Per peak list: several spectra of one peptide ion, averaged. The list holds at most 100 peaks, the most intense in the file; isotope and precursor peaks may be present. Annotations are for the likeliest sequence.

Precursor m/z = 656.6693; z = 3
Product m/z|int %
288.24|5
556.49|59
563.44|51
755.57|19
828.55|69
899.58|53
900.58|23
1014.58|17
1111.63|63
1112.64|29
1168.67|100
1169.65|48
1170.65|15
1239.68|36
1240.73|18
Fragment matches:
* 563.44 = y5
* 828.55 = y7 +HQ
* 899.58 = y8 +A
* 1014.58 = y9 +D
* 1111.63 = y10 +P
* 556.49 = y10²⁺
* 1168.67 = y11 +G
* 1239.68 = y12 +A
* 900.58 = y8 isotope
* 1112.64 = y10 isotope
* 1169.65 = y11 isotope
* 1240.73 = y12 isotope
ID: DLTIANTAGPDAHQAVAFR
Certainty: 90%
Bonds covered: 7 of 18
Residues the ladder does not order: D1-T7, H13-Q14, A15-R19

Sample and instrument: The origin of the sample is Zea mays. Method used for fragmentation: HCD. Low-resolution MS/MS; allow 0.5 m/z on fragment masses.